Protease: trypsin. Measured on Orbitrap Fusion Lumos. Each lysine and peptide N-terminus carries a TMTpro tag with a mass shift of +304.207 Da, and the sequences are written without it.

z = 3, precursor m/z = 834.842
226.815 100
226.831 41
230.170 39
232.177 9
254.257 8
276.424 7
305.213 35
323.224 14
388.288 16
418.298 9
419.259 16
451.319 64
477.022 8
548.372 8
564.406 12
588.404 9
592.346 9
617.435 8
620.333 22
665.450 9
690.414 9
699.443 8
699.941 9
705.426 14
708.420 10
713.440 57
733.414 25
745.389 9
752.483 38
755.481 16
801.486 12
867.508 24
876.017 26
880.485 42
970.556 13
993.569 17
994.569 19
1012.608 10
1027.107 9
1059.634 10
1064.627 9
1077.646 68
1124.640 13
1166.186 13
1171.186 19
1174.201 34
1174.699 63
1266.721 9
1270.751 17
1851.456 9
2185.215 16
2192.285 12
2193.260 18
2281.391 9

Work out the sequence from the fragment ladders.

The precursor appears at m/z 834.842 with charge 3+; its neutral mass is 2501.504 Da.

The y ions, taken from the C-terminus, build up from water plus a proton (19.018):
y1 451.319: +432.301 = K(+304.21)
y2 564.406: +113.087 = L/I
y3 665.450: +101.044 = T
y4 752.483: +87.033 = S
y5 867.508: +115.025 = D
y7 1077.646: +210.138 = a mass that would fit L/I + P
Spacing between the final y ion and MH+: 1424.87 = an unassigned stretch

Starting from a proton (1.007), the b series reads from the N-terminus:
b1 419.259: +418.252 = N with the terminal +304.21
b3 620.333: +201.074 = a mass that would fit N + S
b4 733.414: +113.081 = L/I
b5 880.485: +147.071 = F
b6 993.569: +113.084 = L/I

Given the precursor mass, the b ion at 993.569 and the y ion at 1077.646 break bonds that are 432.30 apart: K(+304.21)

Combined: N[201.074 Da]LFLK[210.138 Da]DSTLK. These steps give only the mass of each gap. Read L as L or I.

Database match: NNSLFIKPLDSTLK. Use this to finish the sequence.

201.074 = NS (calculated 201.075)
210.138 = PL (calculated 210.137)
Its calculated mass is 2501.504 Da, and the precursor gives 2501.504.

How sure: near certain, 99%
Explained peaks:
ion	m/z
intact tag	305.213
b1	419.259
y1	451.319
y2	564.406
a3	592.346
b3	620.333
y3	665.450
a4	705.426
b7^2	713.440
b4	733.414
y4	752.483
y8^2	755.481
y5	867.508
b10^2	876.017
b5	880.485
b6	993.569
b6+i	994.569
y7-H2O	1059.634
y7	1077.646